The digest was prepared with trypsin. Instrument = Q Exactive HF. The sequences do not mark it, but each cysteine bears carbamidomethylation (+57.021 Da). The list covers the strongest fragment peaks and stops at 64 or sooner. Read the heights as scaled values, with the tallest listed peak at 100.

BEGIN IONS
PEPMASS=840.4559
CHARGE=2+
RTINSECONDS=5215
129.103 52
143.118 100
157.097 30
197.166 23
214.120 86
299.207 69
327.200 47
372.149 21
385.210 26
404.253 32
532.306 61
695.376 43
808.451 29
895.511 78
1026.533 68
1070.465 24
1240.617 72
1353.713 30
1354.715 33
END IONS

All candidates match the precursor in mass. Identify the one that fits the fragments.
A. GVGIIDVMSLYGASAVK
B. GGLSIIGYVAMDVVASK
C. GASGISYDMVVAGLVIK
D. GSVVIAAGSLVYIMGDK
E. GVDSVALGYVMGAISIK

Selected: A, GVGIIDVMSLYGASAVK. Matches (b and y ions) = 10 for A, 1 for B, 0 for C, 0 for D and 1 for E.

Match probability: 99%
Annotation:
214.120 b3
1240.617 y12
299.207 y3-H2O
1026.533 y10
532.306 y6
129.103 a2
327.200 b4
695.376 y7
1354.715 y13 isotope
404.253 y4
157.097 b2
1353.713 y13
808.451 y8